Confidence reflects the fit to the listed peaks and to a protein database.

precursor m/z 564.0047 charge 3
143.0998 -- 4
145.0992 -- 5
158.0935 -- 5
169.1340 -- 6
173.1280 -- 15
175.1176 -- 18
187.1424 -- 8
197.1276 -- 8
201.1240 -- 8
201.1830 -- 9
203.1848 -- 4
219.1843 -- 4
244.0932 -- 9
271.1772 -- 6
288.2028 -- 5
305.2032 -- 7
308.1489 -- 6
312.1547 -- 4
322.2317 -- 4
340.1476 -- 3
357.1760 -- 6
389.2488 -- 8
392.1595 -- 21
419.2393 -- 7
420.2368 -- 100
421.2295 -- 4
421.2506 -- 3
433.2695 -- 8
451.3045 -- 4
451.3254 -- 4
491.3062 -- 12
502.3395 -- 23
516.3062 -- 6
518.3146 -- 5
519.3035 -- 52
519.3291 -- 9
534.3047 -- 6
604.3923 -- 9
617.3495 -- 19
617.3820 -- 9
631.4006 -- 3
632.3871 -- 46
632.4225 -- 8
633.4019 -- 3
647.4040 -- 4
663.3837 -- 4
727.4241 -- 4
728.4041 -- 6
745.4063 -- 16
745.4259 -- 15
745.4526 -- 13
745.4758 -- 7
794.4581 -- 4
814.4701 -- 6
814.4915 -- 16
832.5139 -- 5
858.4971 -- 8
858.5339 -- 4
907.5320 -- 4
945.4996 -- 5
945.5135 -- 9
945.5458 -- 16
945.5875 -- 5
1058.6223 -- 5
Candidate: (+304.21)-DVLLSLQDLTLR
Probability correct: 99%
Could also be: -
Error: -3.4 ppm | Matched intensity: 64% | Backbone bonds with an ion: 11 of 11 | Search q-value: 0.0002 | Neutral mass: 1688.992 Da
Fragment matches:
y1: 175.12
y2: 288.20
y3: 389.25
y4: 502.34
y5: 617.35
y6: 745.43
y7: 858.50
y8: 945.55
y9: 1058.62
b1: 420.24
b2: 519.30
b3: 632.39
b4: 745.48
b5: 832.51
b6: 945.59
y1-NH3: 158.09
y2-NH3: 271.18
y6-H2O: 727.42
y6-NH3: 728.40
y7-NH3++: 421.25
b5-H2O: 814.49
a2: 491.31
a3: 604.39
int(LS-CO): 173.13
int(LS): 201.12
int(QD): 244.09
int(LQD): 357.18

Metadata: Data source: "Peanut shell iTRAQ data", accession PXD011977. Sample: Arachis hypogaea. Experimental condition: run type: fraction series; material: shell; extract: high-pH reversed-phase peptide fraction; itraq channels: mixed treatment conditions. Enzyme: trypsin. The instrument was TripleTOF 5600.